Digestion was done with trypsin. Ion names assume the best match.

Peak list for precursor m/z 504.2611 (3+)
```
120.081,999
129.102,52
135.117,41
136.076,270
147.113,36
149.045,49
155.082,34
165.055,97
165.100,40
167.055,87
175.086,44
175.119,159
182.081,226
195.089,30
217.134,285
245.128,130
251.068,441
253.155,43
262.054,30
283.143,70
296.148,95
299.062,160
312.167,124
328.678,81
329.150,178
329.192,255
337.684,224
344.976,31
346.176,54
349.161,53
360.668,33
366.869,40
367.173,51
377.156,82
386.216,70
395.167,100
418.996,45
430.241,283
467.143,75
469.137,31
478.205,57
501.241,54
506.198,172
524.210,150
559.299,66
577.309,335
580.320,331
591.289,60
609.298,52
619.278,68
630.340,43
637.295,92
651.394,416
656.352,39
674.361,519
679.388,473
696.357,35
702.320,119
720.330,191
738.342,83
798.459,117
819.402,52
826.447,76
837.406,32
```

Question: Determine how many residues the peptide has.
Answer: It contains 14 residues.

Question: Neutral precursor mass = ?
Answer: 1509.761 Da, calculated as (m/z − 1.00728) × 3.

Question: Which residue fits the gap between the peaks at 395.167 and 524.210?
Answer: For a gap of 129.043, the match is glutamate (E), with residue mass 129.043.

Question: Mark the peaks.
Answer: 120.081 is immonium F, 155.082 is internal PG, 165.100 is y3(2+), 175.119 is y1, 195.089 is internal GH, 217.134 is internal PF-CO, 245.128 is internal PF, 312.167 is y3-NH3, 328.678 is y6-H2O(2+), 329.192 is y3, 337.684 is y6(2+), 346.176 is internal PFT, 360.668 is b7-H2O(2+), 367.173 is a4, 377.156 is b4-H2O, 395.167 is b4, 430.241 is y4, 506.198 is b5-H2O, 524.210 is b5, 559.299 is y5-H2O, 577.309 is y5, 609.298 is a6, 619.278 is b6-H2O, 637.295 is b6, 656.352 is y6-H2O, 674.361 is y6, 720.330 is b7-H2O, 738.342 is b7, 819.402 is b8-H2O, 837.406 is b8

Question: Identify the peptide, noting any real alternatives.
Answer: {"EAGHEITVPFTPGR": "very high"}

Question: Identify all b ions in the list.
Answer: b4, b5, b6, b7 and b8.